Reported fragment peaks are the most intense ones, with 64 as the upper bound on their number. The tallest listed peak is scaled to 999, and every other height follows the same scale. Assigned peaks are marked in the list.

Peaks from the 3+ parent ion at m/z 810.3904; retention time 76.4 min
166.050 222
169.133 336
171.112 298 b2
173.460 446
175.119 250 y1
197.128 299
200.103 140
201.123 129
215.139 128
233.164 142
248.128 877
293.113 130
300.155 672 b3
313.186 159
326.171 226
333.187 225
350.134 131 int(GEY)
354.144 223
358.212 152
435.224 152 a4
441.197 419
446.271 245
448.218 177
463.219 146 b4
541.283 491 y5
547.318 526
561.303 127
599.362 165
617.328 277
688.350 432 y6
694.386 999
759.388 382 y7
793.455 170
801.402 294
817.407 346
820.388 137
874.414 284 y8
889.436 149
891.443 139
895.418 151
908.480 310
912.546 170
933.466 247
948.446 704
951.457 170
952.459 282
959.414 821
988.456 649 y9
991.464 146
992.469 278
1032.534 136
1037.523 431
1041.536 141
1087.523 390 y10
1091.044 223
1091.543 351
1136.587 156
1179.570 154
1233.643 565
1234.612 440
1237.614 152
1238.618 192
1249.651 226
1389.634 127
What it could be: {"LGEYW[Trp->Kynurenin]ASLGDVFVNDAFGTAHR": "80%"}

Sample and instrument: Enzymatic digestion was performed using trypsin. The measurements used Orbitrap Fusion as the mass spectrometer and HCD for fragmentation.